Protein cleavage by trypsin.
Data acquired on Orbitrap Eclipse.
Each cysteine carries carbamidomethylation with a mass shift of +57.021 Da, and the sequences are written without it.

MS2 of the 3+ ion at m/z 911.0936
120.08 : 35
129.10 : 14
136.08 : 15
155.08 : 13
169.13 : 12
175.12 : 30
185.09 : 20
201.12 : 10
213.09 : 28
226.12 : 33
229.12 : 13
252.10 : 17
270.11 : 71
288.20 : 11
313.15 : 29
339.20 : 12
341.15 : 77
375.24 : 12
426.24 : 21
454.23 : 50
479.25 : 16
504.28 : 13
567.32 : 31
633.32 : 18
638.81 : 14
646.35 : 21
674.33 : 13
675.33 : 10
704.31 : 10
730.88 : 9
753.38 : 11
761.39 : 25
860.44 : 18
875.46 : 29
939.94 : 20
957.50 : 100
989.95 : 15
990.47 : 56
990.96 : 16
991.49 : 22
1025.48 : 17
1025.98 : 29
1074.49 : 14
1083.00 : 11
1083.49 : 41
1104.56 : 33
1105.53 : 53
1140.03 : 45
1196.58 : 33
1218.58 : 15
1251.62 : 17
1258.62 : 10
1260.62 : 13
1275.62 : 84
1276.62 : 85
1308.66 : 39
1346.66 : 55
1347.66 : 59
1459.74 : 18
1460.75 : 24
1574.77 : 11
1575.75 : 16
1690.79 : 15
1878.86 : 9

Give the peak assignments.
175.12 y1 | 288.20 y2 | 375.24 y3 | 504.28 y4 | 633.32 y5 | 875.46 y7 | 1105.53 y9 | 1275.62 y11 | 1346.66 y12 | 1459.74 y13 | 1574.77 y14 | 989.95 y18^2 | 1025.48 y19^2 | 1083.00 y20^2 | 213.09 b2 | 270.11 b3 | 341.15 b4 | 454.23 b5 | 567.32 b6 | 753.38 b8 | 1074.49 y20-17^2 | 252.10 b3-18 | 185.09 a2 | 313.15 a4 | 426.24 a5 | 155.08 int(PG) | 201.12 int(SI) | 226.12 int(PGA) | 229.12 int(LD) | 339.20 int(PGAL) | 1025.98 y19^2+i | 1276.62 y11+i | 1347.66 y12+i | 1460.75 y13+i

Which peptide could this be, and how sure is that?
* DPGALLDATGMDDLAGLDDNKEESIR [very high, 99%]
Apparently also in the isolation window: ATVANM[Oxidation]APEYGATMGFFPVDEQTLR/3 at m/z 911.43, with 646.35 y5 | 860.44 y7 | 957.50 y8 | 1104.56 y9 | 1308.66 y11